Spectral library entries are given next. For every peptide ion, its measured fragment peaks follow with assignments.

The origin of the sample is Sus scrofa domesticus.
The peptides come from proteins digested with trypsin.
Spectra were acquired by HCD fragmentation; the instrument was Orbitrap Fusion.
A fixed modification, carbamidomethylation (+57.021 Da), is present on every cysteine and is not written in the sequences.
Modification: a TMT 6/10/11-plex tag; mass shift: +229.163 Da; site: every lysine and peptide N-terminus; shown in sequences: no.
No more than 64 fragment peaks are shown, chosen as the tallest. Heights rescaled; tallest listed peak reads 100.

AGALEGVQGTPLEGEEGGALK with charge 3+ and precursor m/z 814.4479
110.071 16
120.081 7
173.493 34
175.119 11
183.149 37 int(PL-CO)
187.071 8 int(EG)
211.144 26 int(PL)
230.170 89 tag ion
248.180 42
270.108 6
272.171 6
301.207 8 b1
336.200 7
340.186 21 int(PLE)
359.212 10
364.710 12
375.708 19
376.275 100 y1
384.713 18
397.208 7 int(PLEG)
414.244 7
425.241 13
429.265 20 b3
433.296 12
434.248 13
447.312 14
473.328 24
483.781 12
489.359 42 y2
498.256 6
506.785 13
526.251 6 int(PLEGE)
542.349 30 b4
560.396 22 y3
562.338 7
570.381 9
572.321 6
582.832 7
587.370 8
617.417 26 y4
671.391 43 b5
674.438 58 y5
709.405 7
728.412 87 b6
785.468 8 y6-H2O
799.485 28 a7
803.480 29 y6
804.942 7
827.480 57 b7
872.472 8
932.522 9 y7
940.077 6
955.538 32 b8
974.511 7
989.543 42 y8
1012.558 20 b9
1069.582 12
1085.608 13 a10
1095.594 12 b10-H2O
1113.605 35 b10
1118.583 20 y9
1142.178 7
1328.721 16 y11
1471.738 6
P(correct): 99%

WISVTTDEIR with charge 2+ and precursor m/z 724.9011
101.115 4
102.055 6 imm E
110.071 10
116.070 4
120.081 8
136.075 11
158.092 6 y1-NH3
167.092 13
173.149 7
173.494 71
173.501 5
175.119 32 y1
176.159 6
185.092 6
186.152 5
230.170 100 tag ion
248.181 20
271.175 6 y2-NH3
288.203 46 y2
330.055 4
343.254 12
362.255 4
369.176 4
376.276 22
388.254 14 a1
416.249 32 b1
417.216 6
417.246 29 y3
418.505 5
440.213 7
473.330 8
490.361 5
499.868 4
515.246 5 y4-NH3
527.376 6
529.333 12 b2
575.309 4
586.475 5
588.472 7
588.615 28
588.758 14
588.901 11
598.351 7 b3-H2O
616.365 17 b3
639.357 5
642.378 5
655.692 5
655.856 8
685.444 5
686.712 5
715.434 11 b4
716.412 5
744.438 6
811.172 4
816.482 10 b5
916.564 5
920.467 17 y8
1032.553 18 b7
1033.553 24 y9
1161.597 7 b8
1219.631 5
1220.633 6
1291.666 12
1294.675 17
P(correct): 99%

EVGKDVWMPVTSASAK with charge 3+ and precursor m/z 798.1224
110.071 6
136.076 4
159.091 4 imm W
169.133 11 int(PV-CO)
173.491 11
175.119 10
197.128 7 int(PV)
230.170 51 tag ion
248.180 18
298.176 6 int(PVT)
317.202 3
331.218 5 a1
343.254 4
359.212 11 b1
376.275 32 y1
430.285 5 a2
447.312 13 y2
450.755 4
458.281 4 b2
475.343 5
482.753 9
493.796 5
494.297 71 b5++
515.275 4
529.834 5
534.344 23 y3
543.335 4
543.831 31 b6++
547.275 6
576.391 10
605.381 13 y4
614.875 6
622.873 32
629.379 3 int(VGKD)
636.374 5
636.870 59 b7++
688.393 12
689.475 6
692.413 19 y5
702.390 43 b8++
724.392 3
746.385 5
750.917 5 b9++
758.406 7
766.907 8
767.409 100
775.449 3 y6-H2O
791.416 5
793.460 30 y6
800.447 5 b10++
800.952 7 b10++ 13C
830.458 3
832.464 4
857.565 7
892.528 8 y7
973.523 4 b14++
987.585 11 b5
989.581 49 y8
1086.646 7 b6
1118.112 6
1118.613 12
1120.619 12 y9
1272.729 6 b7
1403.770 4 b8
P(correct): 99%

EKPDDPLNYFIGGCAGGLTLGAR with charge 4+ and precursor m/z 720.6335
102.055 4 imm E
110.071 4
120.080 34 imm F
133.043 7 imm C(cam)
136.075 37 imm Y
171.113 4 int(IG)
173.491 35
173.500 4
175.118 11 y1
184.071 3
197.128 3
230.169 28 tag ion
248.180 13
275.080 4 int(GGC)
288.202 5
303.177 8 y3
325.186 4 int(PLN)
358.738 5 b2++
359.213 3 b1
376.275 33
409.716 4
416.261 4 y4
447.311 4
464.778 21 b4++
473.327 14
477.321 6
489.359 10
506.293 10
510.945 6
513.286 5 b5-H2O++
517.308 7 y5
521.791 10
522.291 89 b5++
570.817 14 b6++
573.318 7
613.362 6 y6-NH3
627.359 28 b7++
630.390 4 y6
644.354 11
670.382 7 y7-NH3
670.434 4
683.878 7
684.380 100 b8++
687.411 9 y7
687.466 4
694.689 4
735.391 3
744.435 36 y8
751.915 13
758.420 4
765.911 47 b9++
815.470 18 y9
816.936 4
818.435 4
820.427 11
825.449 6
839.446 14 b10++
892.538 4
928.543 5 b4
975.499 4 y10
1032.522 8 y11
1043.573 10 b5
1089.543 31 y12
1202.627 8 y13
P(correct): 99%

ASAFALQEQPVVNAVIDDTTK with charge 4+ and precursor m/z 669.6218
101.071 11 imm Q
102.055 13 imm E
110.071 19
120.081 67 imm F
136.076 11
169.133 18 int(PV-CO)
173.496 31
175.119 15
197.128 19 int(PV)
230.170 75 tag ion
240.097 9 int(QE-H2O)
241.082 9
242.150 12 int(LQ)
248.181 40
258.108 10 int(QE)
285.156 15 int(VNA)
301.207 10 b1
376.276 89 y1
395.738 8
433.297 19
459.276 18 b3
463.307 14
471.810 8
473.329 8
475.343 9
477.323 46 y2
481.277 18 int(PVVNA)
483.660 14
489.359 12
562.341 8
562.792 11
578.369 23 y3
583.293 9
583.627 11
588.333 7 b4-H2O
592.380 9
598.310 12
601.340 10
602.344 13
606.345 47 b4
649.387 8 a5
656.416 10
676.381 10
677.381 100 b5
682.426 9
682.927 12
687.407 11
693.397 18 y4
706.429 16
715.452 8
725.403 7
729.397 21
769.389 9
769.888 9
790.466 34 b6
805.362 10
808.424 38 y5
828.449 8
842.479 11
843.483 11
918.523 16 b7
921.508 25 y6
1047.565 11 b8
1175.623 15 b9
P(correct): 99%